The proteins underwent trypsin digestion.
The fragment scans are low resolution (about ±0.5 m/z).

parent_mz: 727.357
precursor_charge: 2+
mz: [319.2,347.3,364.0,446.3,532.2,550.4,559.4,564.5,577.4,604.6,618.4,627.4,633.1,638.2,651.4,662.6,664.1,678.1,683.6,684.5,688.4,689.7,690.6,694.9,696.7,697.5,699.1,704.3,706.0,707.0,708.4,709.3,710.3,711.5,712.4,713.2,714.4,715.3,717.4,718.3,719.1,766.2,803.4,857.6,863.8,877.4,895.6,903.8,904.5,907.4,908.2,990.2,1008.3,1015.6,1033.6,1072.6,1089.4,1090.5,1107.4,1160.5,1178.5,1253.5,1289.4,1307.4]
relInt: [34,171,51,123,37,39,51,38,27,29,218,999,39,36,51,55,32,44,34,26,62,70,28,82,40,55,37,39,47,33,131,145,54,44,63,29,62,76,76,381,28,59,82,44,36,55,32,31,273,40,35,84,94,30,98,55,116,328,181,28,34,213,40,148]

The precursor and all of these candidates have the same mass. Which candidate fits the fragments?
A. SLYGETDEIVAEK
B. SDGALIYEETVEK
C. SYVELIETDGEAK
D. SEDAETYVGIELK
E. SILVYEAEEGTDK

A

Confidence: very high
What each peak is:
mz,ion
347.3,y3
446.3,y4
532.2,b5-H2O
550.4,b5
559.4,y5
618.4,y11-H2O++
627.4,y11++
633.1,b6-H2O
651.4,b6
688.4,y6
718.3,precursor-H2O++
766.2,b7
803.4,y7
877.4,b8-H2O
904.5,y8
990.2,b9-H2O
1008.3,b9
1033.6,y9
1072.6,y10-H2O
1089.4,b10-H2O
1090.5,y10
1107.4,b10
1160.5,b11-H2O
1178.5,b11
1253.5,y11
1289.4,b12-H2O
1307.4,b12